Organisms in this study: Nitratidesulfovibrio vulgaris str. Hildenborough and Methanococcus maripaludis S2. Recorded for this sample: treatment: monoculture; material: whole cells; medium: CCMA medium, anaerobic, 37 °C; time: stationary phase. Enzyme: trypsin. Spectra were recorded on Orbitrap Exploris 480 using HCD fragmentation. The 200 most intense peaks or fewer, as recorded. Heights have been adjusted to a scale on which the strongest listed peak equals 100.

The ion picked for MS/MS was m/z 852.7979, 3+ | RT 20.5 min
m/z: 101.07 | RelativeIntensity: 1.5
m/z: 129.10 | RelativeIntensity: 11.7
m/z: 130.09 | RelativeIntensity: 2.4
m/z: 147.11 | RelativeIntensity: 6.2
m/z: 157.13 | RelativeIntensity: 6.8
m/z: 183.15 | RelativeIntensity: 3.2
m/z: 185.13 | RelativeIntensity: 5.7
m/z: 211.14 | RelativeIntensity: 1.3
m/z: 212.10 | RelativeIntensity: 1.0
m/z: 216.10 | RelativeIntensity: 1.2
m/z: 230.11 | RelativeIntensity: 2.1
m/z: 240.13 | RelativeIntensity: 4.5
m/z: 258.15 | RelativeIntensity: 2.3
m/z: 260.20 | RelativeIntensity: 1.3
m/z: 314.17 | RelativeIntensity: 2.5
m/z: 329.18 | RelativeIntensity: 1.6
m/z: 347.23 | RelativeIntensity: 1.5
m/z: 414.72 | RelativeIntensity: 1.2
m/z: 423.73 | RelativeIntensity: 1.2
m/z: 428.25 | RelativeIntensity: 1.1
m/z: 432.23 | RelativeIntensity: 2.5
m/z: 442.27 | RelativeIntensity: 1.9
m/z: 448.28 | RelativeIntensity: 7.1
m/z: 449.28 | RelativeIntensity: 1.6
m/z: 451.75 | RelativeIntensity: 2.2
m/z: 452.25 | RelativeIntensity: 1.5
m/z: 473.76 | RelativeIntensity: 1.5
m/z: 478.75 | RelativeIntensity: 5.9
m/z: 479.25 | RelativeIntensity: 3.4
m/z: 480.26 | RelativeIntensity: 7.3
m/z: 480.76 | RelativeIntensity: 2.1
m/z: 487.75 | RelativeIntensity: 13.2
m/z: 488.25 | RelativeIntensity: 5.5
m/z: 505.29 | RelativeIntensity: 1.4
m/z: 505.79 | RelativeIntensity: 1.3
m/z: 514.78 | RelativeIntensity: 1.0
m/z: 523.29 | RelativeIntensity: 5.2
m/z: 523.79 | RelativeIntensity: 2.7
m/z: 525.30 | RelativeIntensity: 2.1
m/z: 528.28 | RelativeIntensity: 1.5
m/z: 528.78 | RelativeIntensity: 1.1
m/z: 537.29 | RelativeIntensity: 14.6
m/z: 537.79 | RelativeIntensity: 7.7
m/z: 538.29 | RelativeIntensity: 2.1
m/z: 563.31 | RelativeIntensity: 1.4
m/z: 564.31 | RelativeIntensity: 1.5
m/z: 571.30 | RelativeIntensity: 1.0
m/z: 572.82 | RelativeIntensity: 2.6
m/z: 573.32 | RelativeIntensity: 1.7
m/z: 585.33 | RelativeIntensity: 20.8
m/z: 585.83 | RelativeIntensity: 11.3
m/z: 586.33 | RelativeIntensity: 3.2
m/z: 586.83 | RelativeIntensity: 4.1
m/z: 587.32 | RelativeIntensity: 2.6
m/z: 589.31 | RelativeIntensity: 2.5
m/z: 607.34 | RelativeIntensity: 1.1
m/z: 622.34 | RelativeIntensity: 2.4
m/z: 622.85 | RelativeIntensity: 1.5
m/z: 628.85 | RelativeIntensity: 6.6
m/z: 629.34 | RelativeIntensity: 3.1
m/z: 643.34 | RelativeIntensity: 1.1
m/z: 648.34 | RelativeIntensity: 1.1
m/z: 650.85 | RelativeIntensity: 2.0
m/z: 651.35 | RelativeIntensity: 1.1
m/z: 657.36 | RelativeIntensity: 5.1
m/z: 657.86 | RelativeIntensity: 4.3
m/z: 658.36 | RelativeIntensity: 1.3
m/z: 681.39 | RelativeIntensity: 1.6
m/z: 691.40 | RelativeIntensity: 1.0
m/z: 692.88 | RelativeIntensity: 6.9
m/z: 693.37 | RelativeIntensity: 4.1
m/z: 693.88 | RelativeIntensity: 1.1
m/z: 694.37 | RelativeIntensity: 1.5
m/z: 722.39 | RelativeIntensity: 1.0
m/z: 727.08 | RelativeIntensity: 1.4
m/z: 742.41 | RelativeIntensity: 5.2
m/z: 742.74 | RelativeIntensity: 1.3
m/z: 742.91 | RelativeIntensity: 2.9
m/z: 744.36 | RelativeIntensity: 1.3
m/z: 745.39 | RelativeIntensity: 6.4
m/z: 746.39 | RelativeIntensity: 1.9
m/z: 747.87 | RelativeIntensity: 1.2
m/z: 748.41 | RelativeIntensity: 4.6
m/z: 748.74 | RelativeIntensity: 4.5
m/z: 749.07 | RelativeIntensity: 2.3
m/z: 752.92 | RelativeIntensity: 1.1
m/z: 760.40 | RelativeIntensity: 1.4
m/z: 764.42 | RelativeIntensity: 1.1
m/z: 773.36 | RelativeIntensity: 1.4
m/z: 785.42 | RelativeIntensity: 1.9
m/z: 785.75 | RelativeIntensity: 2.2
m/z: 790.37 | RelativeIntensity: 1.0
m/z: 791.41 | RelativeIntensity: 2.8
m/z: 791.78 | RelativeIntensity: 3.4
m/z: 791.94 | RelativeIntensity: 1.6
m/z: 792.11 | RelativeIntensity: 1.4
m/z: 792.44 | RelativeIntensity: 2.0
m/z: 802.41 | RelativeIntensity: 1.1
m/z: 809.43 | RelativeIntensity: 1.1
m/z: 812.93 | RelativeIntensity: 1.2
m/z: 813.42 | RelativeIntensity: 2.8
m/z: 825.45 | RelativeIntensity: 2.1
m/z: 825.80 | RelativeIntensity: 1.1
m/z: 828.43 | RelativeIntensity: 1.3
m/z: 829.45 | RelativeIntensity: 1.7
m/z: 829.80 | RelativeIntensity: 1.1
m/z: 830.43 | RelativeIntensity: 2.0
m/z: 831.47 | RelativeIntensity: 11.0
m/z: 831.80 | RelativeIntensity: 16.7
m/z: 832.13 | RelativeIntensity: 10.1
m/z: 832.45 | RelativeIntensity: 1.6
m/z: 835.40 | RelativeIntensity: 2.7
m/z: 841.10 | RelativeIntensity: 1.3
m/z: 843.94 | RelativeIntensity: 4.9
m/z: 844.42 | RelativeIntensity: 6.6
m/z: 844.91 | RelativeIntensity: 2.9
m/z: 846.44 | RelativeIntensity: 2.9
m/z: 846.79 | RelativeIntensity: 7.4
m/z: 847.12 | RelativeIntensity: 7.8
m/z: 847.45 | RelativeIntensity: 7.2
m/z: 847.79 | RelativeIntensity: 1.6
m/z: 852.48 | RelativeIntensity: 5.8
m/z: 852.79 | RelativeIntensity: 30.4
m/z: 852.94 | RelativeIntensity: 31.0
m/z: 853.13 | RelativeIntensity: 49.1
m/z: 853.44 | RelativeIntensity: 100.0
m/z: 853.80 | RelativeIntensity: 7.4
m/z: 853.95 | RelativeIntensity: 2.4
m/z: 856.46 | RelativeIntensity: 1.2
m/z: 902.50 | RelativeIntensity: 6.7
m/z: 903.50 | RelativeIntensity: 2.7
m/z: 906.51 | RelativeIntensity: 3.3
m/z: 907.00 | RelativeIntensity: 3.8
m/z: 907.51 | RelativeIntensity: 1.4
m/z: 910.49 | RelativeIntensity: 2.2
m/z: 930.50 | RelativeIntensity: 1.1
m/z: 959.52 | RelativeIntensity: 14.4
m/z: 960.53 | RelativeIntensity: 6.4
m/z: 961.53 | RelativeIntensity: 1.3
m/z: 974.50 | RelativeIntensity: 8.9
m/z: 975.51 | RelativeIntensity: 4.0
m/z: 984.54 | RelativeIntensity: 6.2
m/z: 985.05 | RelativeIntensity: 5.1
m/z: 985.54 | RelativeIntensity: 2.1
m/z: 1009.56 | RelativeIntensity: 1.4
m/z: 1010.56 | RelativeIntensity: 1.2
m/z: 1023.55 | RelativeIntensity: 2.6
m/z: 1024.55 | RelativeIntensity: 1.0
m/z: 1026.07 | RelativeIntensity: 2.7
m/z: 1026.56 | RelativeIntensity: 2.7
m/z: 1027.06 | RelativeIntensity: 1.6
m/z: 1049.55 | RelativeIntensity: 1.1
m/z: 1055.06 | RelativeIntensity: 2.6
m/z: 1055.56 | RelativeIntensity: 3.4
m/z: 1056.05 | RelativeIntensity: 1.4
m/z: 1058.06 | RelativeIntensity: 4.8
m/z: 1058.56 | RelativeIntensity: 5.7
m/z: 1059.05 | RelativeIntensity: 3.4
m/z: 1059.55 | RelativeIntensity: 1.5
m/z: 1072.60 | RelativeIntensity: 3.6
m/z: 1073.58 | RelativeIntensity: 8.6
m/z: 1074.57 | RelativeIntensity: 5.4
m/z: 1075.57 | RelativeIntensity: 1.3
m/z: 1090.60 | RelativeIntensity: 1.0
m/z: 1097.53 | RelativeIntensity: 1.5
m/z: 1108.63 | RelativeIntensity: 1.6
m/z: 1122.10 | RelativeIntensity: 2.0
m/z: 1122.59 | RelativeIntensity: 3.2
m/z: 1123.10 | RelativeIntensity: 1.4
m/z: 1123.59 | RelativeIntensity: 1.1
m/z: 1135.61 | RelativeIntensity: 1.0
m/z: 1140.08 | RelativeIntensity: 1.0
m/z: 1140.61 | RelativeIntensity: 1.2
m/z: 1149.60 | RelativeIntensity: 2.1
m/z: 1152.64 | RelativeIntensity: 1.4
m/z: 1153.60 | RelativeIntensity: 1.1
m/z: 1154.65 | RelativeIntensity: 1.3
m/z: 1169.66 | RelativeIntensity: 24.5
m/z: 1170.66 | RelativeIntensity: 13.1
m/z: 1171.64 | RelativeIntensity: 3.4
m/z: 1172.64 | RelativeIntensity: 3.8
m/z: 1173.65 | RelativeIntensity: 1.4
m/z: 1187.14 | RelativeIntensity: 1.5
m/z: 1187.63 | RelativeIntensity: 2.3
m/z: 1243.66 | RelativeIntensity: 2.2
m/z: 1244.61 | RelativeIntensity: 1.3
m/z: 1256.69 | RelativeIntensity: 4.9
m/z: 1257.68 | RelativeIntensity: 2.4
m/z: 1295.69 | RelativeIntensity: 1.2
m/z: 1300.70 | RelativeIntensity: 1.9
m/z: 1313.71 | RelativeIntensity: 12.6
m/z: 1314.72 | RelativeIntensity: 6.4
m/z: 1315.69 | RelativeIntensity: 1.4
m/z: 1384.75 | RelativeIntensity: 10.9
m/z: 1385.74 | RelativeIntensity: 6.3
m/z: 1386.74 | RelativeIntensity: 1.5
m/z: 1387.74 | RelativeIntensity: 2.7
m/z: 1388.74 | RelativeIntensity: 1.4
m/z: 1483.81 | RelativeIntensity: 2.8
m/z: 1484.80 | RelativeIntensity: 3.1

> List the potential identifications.
1. ALEKM[Oxidation]GVTQVVAGSPIGPNKDTSIK, probability 99%

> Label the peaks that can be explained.
imm(Q) = 101.07, y1-H2O = 129.10, y1-NH3 = 130.09, y1 = 147.11, a2 = 157.13, int(PI-CO) = 183.15, b2 = 185.13, int(PI) = 211.14, int(PN) = 212.10, int(AGS) = 216.10, int(TQ) = 230.11, int(EK-H2O) = 240.13, int(EK) = 258.15, y2 = 260.20, b3 = 314.17, int(VTQ) = 329.18, y3 = 347.23, b8-H2O(2+) = 414.72, b8(2+) = 423.73, int(VTQV) = 428.25, b4 = 442.27, y4 = 448.28, y4 iso1 = 449.28, y8(2+) = 451.75, y8(2+) iso1 = 452.25, b9-H2O(2+) = 478.75, b9-H2O(2+) iso1 = 479.25, y9(2+) = 480.26, y9(2+) iso1 = 480.76, b9(2+) = 487.75, b9(2+) iso1 = 488.25, b5-CH4SO = 525.30, b10-H2O(2+) = 528.28, b10-H2O(2+) iso1 = 528.78, b10(2+) = 537.29, b10(2+) iso1 = 537.79, b10(2+) iso2 = 538.29, y5 = 563.31, b5-H2O = 571.30, y11(2+) = 585.33, y11(2+) iso1 = 585.83, y11(2+) iso2 = 586.33, b11(2+) = 586.83, b5 = 589.31, b12(2+) = 622.34, y12(2+) = 628.85, y12(2+) iso1 = 629.34, b13(2+) = 650.85, b13(2+) iso1 = 651.35, y13(2+) = 657.36, y13(2+) iso1 = 657.86, y13(2+) iso2 = 658.36, y6 = 691.40, y14(2+) = 692.88, y15(2+) = 742.41, b7 = 745.39, b7 iso1 = 746.39, y22(3+) = 748.41, y22(3+) iso1 = 748.74, y22(3+) iso2 = 749.07, y16(2+) = 791.94, y16(2+) iso1 = 792.44, b8-H2O = 828.43, p-CH4SO(3+) = 831.47, b8 = 846.44, p-H2O(3+) = 846.79, p-H2O(3+) iso1 = 847.12, p-H2O(3+) iso2 = 847.45, p-H2O(3+) iso3 = 847.79, p(3+) = 852.79, p(3+) iso1 = 853.13, y8 = 902.50, y8 iso1 = 903.50, y18(2+) = 906.51, y9 = 959.52, y9 iso1 = 960.53, y9 iso2 = 961.53, b9 = 974.50, y20(2+) = 984.54, b10-CH4SO = 1009.56, b10-CH4SO iso1 = 1010.56, y21-CH4SO(2+) = 1026.07, y21-CH4SO(2+) iso1 = 1026.56, y21-CH4SO(2+) iso2 = 1027.06, y21-NH3(2+) = 1049.55, b21(2+) = 1055.06, b21(2+) iso1 = 1055.56, y21(2+) = 1058.06, y21(2+) iso1 = 1058.56, y10 = 1072.60, b10 = 1073.58, b10 iso1 = 1074.57, y22(2+) = 1122.10, b23-H2O(2+) = 1140.08, y11-NH3 = 1152.64, y11 = 1169.66, y11 iso1 = 1170.66, b11 = 1172.64, b11 iso1 = 1173.65, b12 = 1243.66, y12 = 1256.69, y13-H2O = 1295.69, b13 = 1300.70, y13 = 1313.71, y13 iso1 = 1314.72, y14 = 1384.75, b14 = 1387.74, b14 iso1 = 1388.74, y15 = 1483.81, b15 = 1484.80